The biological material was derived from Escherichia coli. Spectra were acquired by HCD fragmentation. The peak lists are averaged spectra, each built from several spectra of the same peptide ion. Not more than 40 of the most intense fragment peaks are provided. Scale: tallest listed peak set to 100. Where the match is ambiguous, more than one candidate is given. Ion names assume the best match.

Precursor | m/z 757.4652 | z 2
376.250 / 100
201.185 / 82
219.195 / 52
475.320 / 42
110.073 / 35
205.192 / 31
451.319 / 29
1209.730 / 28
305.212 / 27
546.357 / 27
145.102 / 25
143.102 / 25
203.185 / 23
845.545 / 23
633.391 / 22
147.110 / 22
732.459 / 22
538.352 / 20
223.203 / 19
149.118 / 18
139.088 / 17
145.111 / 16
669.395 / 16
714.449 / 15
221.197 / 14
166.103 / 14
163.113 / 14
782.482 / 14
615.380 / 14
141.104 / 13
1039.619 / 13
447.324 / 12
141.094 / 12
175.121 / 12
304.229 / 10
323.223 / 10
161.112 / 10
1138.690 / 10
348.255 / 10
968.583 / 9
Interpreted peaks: 451.32 y1 +K[+304.2054], 538.35 y2 +S, 669.40 y3 +M, 782.48 y4 +L, 968.58 y6 +SV, 1039.62 y7 +A, 1138.69 y8 +V, 376.25 b1 +[+304.2054]-A, 475.32 b2 +V, 546.36 b3 +A, 633.39 b4 +S, 732.46 b5 +V, 845.55 b6 +L, 615.38 b4-H2O, 714.45 b5-H2O, 348.26 a1, 447.32 a2, 305.21 intact tag
Best candidate: [+304.2054]-AVASVLMSK[+304.2054], very strong, 99%
PTMs: an iTRAQ 8-plex tag on the N-terminus and an iTRAQ 8-plex tag on K9 | Chemical formula: C53[13C]14H120N16[15N]2O18S | Monoisotopic mass: 1512.9159 Da | Stretches of unproven order: none